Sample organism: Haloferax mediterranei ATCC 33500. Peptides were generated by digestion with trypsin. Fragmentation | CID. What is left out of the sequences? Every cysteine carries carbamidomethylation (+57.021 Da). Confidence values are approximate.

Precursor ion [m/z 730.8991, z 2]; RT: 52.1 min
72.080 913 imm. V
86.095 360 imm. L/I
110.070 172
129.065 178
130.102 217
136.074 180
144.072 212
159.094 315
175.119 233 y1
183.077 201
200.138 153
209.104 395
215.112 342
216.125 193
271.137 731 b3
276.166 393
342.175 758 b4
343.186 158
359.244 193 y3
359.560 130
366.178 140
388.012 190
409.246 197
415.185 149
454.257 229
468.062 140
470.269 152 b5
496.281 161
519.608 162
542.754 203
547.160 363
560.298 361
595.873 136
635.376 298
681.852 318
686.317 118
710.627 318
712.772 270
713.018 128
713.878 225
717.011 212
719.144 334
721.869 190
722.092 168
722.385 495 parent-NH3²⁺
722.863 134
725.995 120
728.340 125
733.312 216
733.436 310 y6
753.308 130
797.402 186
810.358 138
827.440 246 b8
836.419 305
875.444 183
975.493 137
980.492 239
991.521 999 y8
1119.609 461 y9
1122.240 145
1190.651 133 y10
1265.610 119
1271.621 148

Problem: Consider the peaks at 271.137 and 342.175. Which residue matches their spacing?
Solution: The spacing of 71.038 matches alanine (A), whose residue mass is 71.037.

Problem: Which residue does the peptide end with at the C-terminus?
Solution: The residue is arginine (R).

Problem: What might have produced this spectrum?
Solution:
1. VGNAKEEVFQALR	0.99

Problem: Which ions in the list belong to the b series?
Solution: b3, b4, b5 and b8.

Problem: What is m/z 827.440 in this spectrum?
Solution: m/z 827.440 is b8: the first 8 residues (VGNAKEEV), charge 1+.